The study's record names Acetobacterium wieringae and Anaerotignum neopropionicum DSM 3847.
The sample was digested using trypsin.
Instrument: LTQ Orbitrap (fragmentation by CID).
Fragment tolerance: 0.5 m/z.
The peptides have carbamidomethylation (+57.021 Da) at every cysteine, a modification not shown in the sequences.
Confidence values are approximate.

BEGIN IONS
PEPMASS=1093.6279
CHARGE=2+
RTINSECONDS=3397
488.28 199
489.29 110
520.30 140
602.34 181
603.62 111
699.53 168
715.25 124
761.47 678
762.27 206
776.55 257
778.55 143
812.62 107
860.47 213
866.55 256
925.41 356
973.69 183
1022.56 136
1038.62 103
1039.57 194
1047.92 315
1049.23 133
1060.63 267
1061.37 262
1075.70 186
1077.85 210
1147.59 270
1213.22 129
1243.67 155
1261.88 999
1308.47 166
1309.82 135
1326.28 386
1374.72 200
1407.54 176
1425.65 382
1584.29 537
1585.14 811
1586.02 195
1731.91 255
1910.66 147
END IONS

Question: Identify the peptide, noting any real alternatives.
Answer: {"VLLEFPLLNSSIVGTDIVTR": "firm, 99%"}

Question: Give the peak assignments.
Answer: 488.28 = y4, 761.47 = y7, 860.47 = y8, 973.69 = y9, 1060.63 = y10, 1147.59 = y11, 1261.88 = y12, 1374.72 = y13, 1585.14 = y15, 1731.91 = y16, 866.55 = y16(2+), 602.34 = b5, 699.53 = b6, 812.62 = b7, 925.41 = b8, 1039.57 = b9, 1425.65 = b13, 1243.67 = y12-18, 1022.56 = b9-17, 1309.82 = b12-17, 762.27 = y7 iso1, 1586.02 = y15 iso1

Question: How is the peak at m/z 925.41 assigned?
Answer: m/z 925.41 = b8; the first 8 residues (VLLEFPLL), charge 1+.

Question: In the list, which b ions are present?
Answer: b5, b6, b7, b8, b9 and b13.

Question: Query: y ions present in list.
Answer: y4, y7, y8, y9, y10, y11, y12, y13, y15 and y16.

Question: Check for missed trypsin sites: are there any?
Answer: There are none.